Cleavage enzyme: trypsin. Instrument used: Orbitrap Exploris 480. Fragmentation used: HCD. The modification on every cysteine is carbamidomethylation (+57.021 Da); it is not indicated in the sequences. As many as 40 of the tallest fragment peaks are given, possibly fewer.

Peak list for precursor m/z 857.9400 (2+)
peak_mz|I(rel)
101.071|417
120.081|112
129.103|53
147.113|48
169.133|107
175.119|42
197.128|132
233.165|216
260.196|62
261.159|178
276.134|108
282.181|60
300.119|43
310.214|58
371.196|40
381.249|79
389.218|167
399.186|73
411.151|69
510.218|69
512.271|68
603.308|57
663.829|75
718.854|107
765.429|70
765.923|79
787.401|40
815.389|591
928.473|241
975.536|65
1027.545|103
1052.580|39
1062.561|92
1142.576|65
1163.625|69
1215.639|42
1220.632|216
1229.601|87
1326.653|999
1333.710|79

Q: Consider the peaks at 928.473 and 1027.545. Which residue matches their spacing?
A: Peak-to-peak difference 99.072; matches valine (V), residue mass 99.068.

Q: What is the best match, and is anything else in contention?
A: LFQPSDVLPDEAEVR [0.99]

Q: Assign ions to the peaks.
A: y12 1326.653, y7 815.389, imm Q 101.071, y8 928.473, a2 233.165, b2 261.159, b3 389.218, imm F 120.081, FQ internal 276.134, y13-H2O^2+ 718.854, y9 1027.545, y11 1229.601, y12^2+ 663.829, PSDV internal 399.186, PSDVL internal 512.271, y10 1142.576, VLP internal 310.214, y5 603.308, PSD internal 300.119, y1 175.119, b7 787.401
Apparently also in the isolation window: LAPVIGTSGGAASMAAVLK (2+, m/z 857.48): y1 147.113, y2 260.196, b3 282.181, b4 381.249, y11 975.536, y12 1062.561, y14 1220.632, y15 1333.710